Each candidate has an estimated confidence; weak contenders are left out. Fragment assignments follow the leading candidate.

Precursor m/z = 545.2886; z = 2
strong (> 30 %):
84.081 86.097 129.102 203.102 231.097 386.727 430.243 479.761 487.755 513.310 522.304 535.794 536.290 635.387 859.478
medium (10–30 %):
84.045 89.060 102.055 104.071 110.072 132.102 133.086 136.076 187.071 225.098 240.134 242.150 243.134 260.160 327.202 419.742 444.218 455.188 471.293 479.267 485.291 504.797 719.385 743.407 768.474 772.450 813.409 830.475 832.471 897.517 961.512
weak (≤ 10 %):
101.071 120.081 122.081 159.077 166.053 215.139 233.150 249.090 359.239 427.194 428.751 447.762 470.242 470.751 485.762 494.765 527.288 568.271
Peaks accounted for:
  84.045 imm. E-H2O
  86.097 imm. L/I
  102.055 imm. E
  110.072 imm. H
  132.102 y1
  136.076 imm. Y
  203.102 a2
  225.098 SH internal
  231.097 b2
  359.239 y3
  386.727 y6 2+
  427.194 a4
  430.243 y7 2+
  444.218 b7 2+
  455.188 b4
  485.762 y8-H2O 2+
  494.765 y8 2+
  522.304 y4
  568.271 b5
  635.387 y5
  772.450 y6
  859.478 y7
Best match: TESHIYRAL
Reliability: 99%
Formula: C48H76N14O15; Calculated mass: 1088.5615 Da; Explained intensity: 42%; Bond coverage: 8 of 8; Protein match: Transmembrane reductase CYB561D2 (CYB561D2, O14569); Species: Homo sapiens; Neutral mass: 1088.563 Da

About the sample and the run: The sample was taken from Homo sapiens. The sample: strain: HMy2.C1R transfected with HLA-B*40:02; material: B lymphoblastoid cells; extract: HLA class I-bound peptides (W6/32 immunoaffinity, acid elution). The peptides went into the measurement without being digested by a protease. Instrument: Q Exactive, HCD.